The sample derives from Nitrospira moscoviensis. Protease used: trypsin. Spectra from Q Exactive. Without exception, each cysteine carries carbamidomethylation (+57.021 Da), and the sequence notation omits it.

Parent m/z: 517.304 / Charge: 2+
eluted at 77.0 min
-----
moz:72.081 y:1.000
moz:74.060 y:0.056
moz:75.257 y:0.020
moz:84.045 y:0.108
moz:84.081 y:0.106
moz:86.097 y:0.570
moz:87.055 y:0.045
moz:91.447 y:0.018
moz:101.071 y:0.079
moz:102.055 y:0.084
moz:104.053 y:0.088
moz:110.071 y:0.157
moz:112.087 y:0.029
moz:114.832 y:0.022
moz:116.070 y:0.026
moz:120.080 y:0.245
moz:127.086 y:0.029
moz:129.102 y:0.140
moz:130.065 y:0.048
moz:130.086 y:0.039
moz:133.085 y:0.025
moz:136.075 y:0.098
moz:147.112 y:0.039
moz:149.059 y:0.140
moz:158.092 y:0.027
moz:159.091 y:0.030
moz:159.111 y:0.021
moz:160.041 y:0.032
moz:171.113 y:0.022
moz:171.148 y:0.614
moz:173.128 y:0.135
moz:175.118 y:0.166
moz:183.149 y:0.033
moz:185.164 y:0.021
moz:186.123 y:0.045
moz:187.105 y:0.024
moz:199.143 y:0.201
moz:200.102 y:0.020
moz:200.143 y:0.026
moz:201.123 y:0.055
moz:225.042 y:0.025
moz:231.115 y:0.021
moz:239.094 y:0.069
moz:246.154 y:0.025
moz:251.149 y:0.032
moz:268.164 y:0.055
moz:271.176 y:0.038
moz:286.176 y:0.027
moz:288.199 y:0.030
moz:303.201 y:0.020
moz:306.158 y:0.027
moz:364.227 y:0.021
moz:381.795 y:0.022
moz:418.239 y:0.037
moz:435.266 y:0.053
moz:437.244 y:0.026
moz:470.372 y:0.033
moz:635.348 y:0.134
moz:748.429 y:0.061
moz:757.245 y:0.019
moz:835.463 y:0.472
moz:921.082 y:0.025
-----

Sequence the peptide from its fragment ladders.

The precursor has m/z 517.304 and charge 2+, which gives a neutral mass of 1032.593 Da.

With water plus a proton (19.018) as the starting point, the y ladder from the C-terminus reads:
y1 175.118: +156.100 = R
y2 288.199: +113.081 = L/I
y3 435.266: +147.067 = F
y5 635.348: +200.082 = a gap that fits A + E (order open)
y6 748.429: +113.081 = L/I
y7 835.463: +87.034 = S
From the last y ion to the whole peptide (MH+): 198.14 = a gap consistent with V + V

With a proton (1.007) as the starting point, the b ladder from the N-terminus reads:
b2 199.143: +198.136 = a gap consistent with V + V
b3 286.176: +87.033 = S

Together the steps give [198.136]SL[200.082]FLR, with each open stretch written as its mass. Any L could be I.

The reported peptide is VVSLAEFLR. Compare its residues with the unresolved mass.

- VV: calculated 198.137, observed 198.136
- AE: calculated 200.080, observed 200.082
Whole peptide: calculated 1032.597 Da, measured 1032.593.

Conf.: near certain, 99%
Assignments:
* 72.08 = Imm-V
* 171.15 = a2
* 86.10 = Imm-L/I
* 835.46 = y7
* 120.08 = Imm-F
* 199.14 = b2
* 175.12 = y1
* 173.13 = int SL-CO
* 635.35 = y5
* 84.05 = Imm-E-H2O
* 102.06 = Imm-E
* 748.43 = y6
* 201.12 = int SL
* 268.16 = b3-H2O
* 435.27 = y3
* 271.18 = y2-NH3
* 418.24 = y7²⁺
* 288.20 = y2
* 112.09 = Imm-R-NH3
* 286.18 = b3
* 158.09 = y1-NH3
* 187.11 = int VS
* 159.11 = int VS-CO